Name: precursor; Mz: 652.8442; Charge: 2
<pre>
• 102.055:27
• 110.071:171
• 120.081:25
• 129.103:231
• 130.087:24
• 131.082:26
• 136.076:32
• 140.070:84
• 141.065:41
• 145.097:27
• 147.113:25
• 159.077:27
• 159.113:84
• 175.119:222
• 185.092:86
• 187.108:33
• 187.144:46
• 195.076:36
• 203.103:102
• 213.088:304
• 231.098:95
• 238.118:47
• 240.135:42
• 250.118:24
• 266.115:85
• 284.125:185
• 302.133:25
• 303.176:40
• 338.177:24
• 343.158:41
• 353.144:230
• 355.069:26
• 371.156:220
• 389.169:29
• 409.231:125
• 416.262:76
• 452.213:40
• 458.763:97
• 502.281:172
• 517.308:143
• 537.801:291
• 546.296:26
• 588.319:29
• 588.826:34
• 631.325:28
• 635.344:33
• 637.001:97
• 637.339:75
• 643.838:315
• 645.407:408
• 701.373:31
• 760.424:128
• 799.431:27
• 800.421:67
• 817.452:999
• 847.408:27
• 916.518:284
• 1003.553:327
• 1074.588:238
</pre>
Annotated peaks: 102.055 = a1+ | 131.082 = AS-CO internal | 141.065 = AS-H2O internal | 159.077 = AS internal | 159.113 = SV-CO internal | 175.119 = y1+ | 187.108 = SV internal | 203.103 = a2+ | 213.088 = b2-H2O+ | 231.098 = b2+ | 284.125 = b3-H2O+ | 302.133 = b3+ | 303.176 = y2+ | 371.156 = b4-H2O+ | 389.169 = b4+ | 409.231 = y7++ | 416.262 = y3+ | 458.763 = y8++ | 502.281 = y9++ | 517.308 = y4+ | 537.801 = y10++ | 588.319 = y11++ | 643.838 = precursor-H2O++ | 645.407 = y5+ | 760.424 = y6+ | 799.431 = y7-H2O+ | 800.421 = y7-NH3+ | 817.452 = y7+ | 916.518 = y8+ | 1003.553 = y9+ | 1074.588 = y10+
Suggested sequence: ETASVGDKTIQR (very strong)
Mods: none | Formula: C53H93N17O21 | Matched intensity: 75% | Observed mass: 1303.674 Da | Residues whose order the peaks leave open: none

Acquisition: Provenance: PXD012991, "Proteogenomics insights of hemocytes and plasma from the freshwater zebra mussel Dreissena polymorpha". The sample material stems from Dreissena polymorpha. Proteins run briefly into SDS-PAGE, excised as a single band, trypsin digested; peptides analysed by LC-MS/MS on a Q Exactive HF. Cleavage enzyme: trypsin.